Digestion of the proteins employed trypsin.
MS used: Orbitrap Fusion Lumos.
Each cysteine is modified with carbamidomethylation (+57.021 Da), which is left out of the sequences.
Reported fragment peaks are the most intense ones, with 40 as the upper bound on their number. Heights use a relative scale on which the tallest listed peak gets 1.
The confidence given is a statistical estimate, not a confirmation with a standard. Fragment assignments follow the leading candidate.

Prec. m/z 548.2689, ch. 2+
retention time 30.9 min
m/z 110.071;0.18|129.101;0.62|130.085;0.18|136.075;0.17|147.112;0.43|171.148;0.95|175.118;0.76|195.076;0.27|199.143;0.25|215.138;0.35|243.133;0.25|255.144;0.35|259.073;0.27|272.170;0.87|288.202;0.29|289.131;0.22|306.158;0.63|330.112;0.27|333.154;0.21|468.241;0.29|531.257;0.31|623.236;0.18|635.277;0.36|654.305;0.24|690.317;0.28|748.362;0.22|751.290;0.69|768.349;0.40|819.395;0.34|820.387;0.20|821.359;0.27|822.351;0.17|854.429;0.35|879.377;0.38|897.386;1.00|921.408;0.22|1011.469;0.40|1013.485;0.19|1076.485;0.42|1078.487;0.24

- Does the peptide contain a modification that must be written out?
  No, none.

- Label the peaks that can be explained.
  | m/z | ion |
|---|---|
| 129.101 | y(1)-H2O |
| 130.085 | y(1)-NH3 |
| 136.075 | immonium Y |
| 147.112 | y(1) |
| 171.148 | a(2) |
| 199.143 | b(2) |
| 468.241 | y(4) |
| 654.305 | y(6) |
| 768.349 | y(7) |
| 879.377 | y(8)-H2O |
| 897.386 | y(8) |

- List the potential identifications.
  VVENADGTYK (0.99)

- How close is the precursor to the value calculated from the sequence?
  m/z (calc) = 548.2695; error = -1.1 ppm.

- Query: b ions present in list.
  b2.

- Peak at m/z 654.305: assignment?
  The signal at m/z 654.305 corresponds to y(6), namely the last 6 residues (ADGTYK), charge 1+.